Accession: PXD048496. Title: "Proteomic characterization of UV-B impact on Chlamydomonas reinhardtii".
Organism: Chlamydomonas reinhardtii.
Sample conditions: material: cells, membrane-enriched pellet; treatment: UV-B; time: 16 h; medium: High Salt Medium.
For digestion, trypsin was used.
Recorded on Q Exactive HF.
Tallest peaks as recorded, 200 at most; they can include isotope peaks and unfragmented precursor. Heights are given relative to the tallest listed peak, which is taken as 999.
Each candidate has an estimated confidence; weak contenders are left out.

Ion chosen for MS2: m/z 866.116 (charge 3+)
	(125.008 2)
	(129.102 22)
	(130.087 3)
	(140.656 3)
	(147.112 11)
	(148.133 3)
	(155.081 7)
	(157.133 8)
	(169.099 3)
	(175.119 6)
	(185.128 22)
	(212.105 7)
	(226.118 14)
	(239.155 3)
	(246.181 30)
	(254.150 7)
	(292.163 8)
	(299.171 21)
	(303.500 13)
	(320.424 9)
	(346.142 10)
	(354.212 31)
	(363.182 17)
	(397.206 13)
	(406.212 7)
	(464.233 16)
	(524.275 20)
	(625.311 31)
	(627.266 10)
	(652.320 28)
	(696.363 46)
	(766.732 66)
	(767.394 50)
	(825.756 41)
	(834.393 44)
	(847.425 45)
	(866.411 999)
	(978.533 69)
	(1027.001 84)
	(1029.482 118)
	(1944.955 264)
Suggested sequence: LANPGAKPGIEVEYKGFEATYDVK 90%
Chemical formula: C119H182N28O37
Monoisotopic mass: 2595.3221 Da
Share of listed intensity explained: 26%
Measured neutral mass: 2595.326 Da
Annotation: 147.112 is y1; 246.181 is y2; 1029.482 is y9; 1944.955 is y17; 185.128 is b2; 299.171 is b3; 129.102 is y1-H2O; 130.087 is y1-NH3; 157.133 is a2; 155.081 is int PG; 226.118 is int PGA; 292.163 is int YK; 354.212 is int PGAK; 397.206 is int PGIE